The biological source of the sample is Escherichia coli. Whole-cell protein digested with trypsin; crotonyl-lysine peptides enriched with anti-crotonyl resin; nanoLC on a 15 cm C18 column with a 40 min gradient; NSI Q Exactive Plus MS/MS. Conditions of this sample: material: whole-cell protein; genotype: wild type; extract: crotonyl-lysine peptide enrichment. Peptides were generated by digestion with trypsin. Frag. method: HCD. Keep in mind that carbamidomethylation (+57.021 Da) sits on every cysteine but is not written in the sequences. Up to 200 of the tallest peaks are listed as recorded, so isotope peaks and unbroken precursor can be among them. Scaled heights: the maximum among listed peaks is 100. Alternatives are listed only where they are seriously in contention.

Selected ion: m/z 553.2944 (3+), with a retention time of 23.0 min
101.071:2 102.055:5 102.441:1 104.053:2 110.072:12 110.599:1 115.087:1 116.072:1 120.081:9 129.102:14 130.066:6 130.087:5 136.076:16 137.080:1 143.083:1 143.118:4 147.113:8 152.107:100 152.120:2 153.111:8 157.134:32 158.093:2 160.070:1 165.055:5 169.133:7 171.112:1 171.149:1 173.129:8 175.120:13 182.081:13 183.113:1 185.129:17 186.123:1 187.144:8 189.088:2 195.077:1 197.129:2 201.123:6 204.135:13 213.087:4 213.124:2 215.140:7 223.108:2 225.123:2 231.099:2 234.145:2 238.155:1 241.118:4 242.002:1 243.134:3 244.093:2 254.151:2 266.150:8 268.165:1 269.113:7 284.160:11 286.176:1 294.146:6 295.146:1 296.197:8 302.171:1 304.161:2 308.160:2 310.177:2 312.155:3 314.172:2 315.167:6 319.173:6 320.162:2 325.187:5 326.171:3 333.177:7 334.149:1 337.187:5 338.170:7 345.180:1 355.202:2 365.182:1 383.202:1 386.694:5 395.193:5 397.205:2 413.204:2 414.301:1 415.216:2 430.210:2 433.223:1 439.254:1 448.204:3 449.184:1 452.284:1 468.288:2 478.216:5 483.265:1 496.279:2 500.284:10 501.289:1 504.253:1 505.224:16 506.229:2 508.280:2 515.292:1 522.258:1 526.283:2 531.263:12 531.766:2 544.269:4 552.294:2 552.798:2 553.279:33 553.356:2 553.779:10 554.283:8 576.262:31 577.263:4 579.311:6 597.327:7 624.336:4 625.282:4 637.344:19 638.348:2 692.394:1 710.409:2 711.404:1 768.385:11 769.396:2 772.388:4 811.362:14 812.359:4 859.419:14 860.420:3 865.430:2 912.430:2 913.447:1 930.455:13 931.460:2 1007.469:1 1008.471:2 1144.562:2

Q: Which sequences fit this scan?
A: ALETVTIASK[+68.0262]AGDEGK
Conf.: good

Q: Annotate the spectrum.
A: 102.06 = imm(E), 129.10 = y1-H2O, 130.09 = y1-NH3, 147.11 = y1, 157.13 = a2, 185.13 = b2, 186.12 = y2-H2O, 204.14 = y2, 244.09 = AGD internal, 284.16 = TVT-H2O internal, 286.18 = a3, 302.17 = TVT internal, 314.17 = b3, 315.17 = y3-H2O, 325.19 = K[+68.0262]AG internal, 333.18 = y3, 386.69 = y7 2+, 397.21 = b4-H2O, 415.22 = b4, 430.21 = y8 2+, 448.20 = y4, 496.28 = b5-H2O, 505.22 = y5, 506.23 = y5 iso1, 576.26 = y6, 577.26 = y6 iso1, 597.33 = b6-H2O, 710.41 = b7-H2O, 772.39 = y7, 859.42 = y8, 860.42 = y8 iso1, 930.46 = y9, 931.46 = y9 iso1

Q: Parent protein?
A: Large ribosomal subunit protein bL9 (rplI, P0A7R3), residues 74 to 89.